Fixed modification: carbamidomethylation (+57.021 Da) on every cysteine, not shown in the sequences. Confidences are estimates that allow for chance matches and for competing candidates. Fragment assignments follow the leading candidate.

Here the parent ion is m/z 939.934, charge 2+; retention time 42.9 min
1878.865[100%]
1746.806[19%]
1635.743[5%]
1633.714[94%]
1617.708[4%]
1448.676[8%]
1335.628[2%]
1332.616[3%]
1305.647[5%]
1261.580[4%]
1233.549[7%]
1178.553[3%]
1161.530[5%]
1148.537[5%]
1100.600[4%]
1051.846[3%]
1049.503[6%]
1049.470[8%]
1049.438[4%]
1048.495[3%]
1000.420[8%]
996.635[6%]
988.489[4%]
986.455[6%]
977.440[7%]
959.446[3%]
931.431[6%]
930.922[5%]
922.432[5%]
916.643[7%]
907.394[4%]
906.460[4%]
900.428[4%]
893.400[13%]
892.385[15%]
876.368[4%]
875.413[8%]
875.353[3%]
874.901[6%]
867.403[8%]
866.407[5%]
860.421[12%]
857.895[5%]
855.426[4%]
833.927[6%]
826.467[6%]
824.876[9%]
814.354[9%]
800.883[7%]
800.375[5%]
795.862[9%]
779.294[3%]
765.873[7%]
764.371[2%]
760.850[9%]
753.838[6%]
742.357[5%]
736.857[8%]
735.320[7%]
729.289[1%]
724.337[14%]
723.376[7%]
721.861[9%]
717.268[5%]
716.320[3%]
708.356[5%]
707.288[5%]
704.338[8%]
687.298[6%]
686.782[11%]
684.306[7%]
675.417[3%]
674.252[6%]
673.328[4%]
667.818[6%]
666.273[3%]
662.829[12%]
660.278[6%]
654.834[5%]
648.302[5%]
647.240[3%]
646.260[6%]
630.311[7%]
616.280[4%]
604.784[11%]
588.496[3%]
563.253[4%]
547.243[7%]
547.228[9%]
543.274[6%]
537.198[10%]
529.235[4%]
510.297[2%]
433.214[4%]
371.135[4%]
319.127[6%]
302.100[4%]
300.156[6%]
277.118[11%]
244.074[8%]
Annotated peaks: 1878.87 (parent), 1633.71 (b14), 1746.81 (b15), 892.39 (b7), 724.34 (b12 2+), 662.83 (y12-H2O 2+), 277.12 (b2), 537.20 (b4), 814.35 (y8-NH3), 547.24 (y5), 1233.55 (b10), 931.43 (parent-NH3 2+), 300.16 (internal ADI), 857.90 (y15-NH3 2+), 866.41 (y15 2+), 930.92 (parent-H2O 2+), 302.10 (internal DAD), 529.24 (y5-H2O), 1332.62 (b11), 647.24 (b5-H2O), 779.29 (b6), 875.35 (b7-NH3), 1048.50 (b8)
Peptide call: FEMEQNLRQGVDADIN (99%)
Share of listed intensity explained: 44%
Cleavages seen: 11 of 15
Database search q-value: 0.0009
Species: Homo sapiens
Precursor neutral mass: 1877.853 Da
Termini: one end was not made by the enzyme

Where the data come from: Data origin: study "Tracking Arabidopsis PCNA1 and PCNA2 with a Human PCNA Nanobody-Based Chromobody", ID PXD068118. Sample: Arabidopsis thaliana. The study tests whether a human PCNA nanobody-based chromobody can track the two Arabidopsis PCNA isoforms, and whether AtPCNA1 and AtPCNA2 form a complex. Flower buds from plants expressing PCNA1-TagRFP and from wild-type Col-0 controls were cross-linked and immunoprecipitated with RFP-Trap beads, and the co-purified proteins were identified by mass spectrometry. Sample conditions: material: flower buds; treatment: pull-down with RFP-Trap; extract: formaldehyde cross-linked RFP-Trap immunoprecipitate. enzyme=trypsin. Acquisition instrument: timsTOF Pro 2.